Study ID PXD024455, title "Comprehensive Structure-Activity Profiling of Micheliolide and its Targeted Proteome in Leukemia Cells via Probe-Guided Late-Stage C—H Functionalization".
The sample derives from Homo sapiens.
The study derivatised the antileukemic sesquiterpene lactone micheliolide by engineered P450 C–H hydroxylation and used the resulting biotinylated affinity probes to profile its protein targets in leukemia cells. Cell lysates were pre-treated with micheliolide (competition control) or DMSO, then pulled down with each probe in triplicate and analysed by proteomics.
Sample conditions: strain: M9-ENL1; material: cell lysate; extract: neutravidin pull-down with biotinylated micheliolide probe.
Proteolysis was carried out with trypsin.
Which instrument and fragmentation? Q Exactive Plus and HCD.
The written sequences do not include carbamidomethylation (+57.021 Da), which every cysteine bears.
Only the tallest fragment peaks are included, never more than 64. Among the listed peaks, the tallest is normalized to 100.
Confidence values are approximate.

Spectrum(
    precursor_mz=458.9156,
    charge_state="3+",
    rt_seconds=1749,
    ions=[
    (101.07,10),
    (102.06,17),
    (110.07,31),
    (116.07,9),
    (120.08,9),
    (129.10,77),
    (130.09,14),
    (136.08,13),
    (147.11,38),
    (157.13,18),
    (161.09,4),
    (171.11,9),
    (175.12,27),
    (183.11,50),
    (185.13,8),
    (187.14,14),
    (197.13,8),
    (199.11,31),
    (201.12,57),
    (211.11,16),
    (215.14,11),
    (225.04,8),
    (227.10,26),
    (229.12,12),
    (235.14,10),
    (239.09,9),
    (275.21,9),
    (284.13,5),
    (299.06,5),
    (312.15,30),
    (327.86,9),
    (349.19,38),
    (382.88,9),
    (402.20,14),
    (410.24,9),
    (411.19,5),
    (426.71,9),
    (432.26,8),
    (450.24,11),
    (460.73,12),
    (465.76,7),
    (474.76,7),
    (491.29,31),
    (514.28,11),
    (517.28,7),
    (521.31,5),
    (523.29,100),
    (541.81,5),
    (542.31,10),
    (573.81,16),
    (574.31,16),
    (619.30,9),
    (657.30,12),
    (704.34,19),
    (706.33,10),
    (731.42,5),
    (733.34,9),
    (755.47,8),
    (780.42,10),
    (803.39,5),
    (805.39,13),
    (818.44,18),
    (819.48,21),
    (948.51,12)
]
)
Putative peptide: EVTPEGLQM(ox)VKK (secure)
Molecular formula: C59H103N15O20S; Calculated mass: 1373.7225 Da; Backbone bonds with an ion: 7 of 11; Species: Homo sapiens; Precursor neutral mass: 1373.725 Da; Order not shown by the fragments: E1-V2, G6-Q8, M9-V10
What each peak is:
y9(2+): 523.29
y1-H2O: 129.10
a2: 201.12
y9(3+): 349.19
y1: 147.11
y9-CH4SO(2+): 491.29
b3-H2O: 312.15
y7: 819.48
a1: 102.06
b2-H2O: 211.11
y10(2+) M+1: 574.31
y10(2+): 573.81
y1-NH3: 130.09
y8: 948.51
b2: 229.12
y9-H2O(2+): 514.28
immonium Q: 101.07
y10(3+): 382.88
y7(2+): 410.24
y2: 275.21
y8(2+): 474.76
y8-H2O(2+): 465.76
y4: 521.31
y10-CH4SO(2+): 541.81
int PEG: 284.13